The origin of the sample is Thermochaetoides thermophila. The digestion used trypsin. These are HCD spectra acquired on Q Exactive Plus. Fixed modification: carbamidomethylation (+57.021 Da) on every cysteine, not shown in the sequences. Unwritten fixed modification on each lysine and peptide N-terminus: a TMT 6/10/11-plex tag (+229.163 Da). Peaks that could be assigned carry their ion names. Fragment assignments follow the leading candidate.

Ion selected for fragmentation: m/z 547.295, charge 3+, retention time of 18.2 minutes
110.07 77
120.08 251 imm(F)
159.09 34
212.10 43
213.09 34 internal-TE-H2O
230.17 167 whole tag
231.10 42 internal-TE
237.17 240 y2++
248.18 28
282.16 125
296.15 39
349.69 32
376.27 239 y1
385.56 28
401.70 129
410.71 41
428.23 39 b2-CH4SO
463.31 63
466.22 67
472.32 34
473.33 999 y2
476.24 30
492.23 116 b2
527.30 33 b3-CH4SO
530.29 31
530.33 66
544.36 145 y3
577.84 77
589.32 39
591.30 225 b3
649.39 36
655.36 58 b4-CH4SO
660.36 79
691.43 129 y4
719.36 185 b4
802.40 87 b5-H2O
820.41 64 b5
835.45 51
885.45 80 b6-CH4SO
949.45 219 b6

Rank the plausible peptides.
M[Oxidation]DVQTEFAPK
How sure: 99%
Lower-ranked matches: n/a